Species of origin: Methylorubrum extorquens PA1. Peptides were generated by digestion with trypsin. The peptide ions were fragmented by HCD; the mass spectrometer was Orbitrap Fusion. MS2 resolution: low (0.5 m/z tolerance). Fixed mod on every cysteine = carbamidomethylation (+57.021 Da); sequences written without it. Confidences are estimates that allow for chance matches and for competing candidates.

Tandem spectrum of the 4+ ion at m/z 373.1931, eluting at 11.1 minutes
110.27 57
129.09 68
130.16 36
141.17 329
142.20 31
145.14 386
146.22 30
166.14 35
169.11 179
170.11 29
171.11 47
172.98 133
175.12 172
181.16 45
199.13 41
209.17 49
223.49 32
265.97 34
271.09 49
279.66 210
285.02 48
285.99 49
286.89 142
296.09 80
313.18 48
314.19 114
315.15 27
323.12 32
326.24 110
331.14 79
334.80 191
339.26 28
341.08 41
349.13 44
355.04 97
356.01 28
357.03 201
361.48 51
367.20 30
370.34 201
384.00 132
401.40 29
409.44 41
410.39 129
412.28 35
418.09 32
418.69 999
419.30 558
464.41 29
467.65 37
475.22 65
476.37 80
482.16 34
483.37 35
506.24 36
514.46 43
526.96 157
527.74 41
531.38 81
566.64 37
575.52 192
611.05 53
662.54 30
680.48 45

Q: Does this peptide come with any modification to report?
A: Modifications to report: none.

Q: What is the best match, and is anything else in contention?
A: TAPAPTDPAHAERR
Assignment confidence: secure, 99%

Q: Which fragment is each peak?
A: 145.14 [a2+]; 172.98 [b2+]; 175.12 [y1+]; 279.66 [y7+++]; 314.19 [y2-NH3+]; 331.14 [y2+]; 334.80 [y5++]; 341.08 [b4+]; 370.34 [y6++]; 384.00 [y10+++]; 418.69 [y7++]; 526.96 [y9++]; 531.38 [y4+]; 575.52 [y10++]

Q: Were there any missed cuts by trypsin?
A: Missed after R13; count 1.

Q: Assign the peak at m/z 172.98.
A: It is b2+ at m/z 172.98: the first 2 residues (TA), charge 1+.

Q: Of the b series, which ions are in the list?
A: b2 and b4.

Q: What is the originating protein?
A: Glycerate kinase (KEC54_15440, A0AAX3WA75), residues 2 to 15 (shared; other genes: 2).